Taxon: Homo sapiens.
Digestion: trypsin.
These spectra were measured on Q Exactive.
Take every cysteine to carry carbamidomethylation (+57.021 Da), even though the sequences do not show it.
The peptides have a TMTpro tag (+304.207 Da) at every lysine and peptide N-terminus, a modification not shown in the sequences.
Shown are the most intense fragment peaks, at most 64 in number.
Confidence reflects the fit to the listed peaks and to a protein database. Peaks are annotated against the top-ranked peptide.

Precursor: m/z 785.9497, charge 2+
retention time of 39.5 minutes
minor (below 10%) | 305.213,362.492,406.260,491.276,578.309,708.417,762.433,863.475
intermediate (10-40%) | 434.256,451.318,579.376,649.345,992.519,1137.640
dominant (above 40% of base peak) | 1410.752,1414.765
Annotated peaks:
m/z 451.318: y1
m/z 579.376: y3
m/z 708.417: y4
m/z 1137.640: y9
m/z 434.256: b1
m/z 491.276: b2
m/z 578.309: b3
m/z 649.345: b4
m/z 762.433: b5
m/z 863.475: b6
m/z 992.519: b7
m/z 406.260: a1
m/z 305.213: tag ion
Peptide: EGSALTEGAK
Posterior probability: 99%
PTMs: only the fixed ones
Molecular formula: C55[13C]14H117N13[15N]4O23
Precursor error: -0.7 ppm
Share of listed intensity explained: 46%
Bonds covered: 8 of 9
Organism: Homo sapiens
Precursor neutral mass: 1569.885 Da
Stretches of unproven order: G8-A9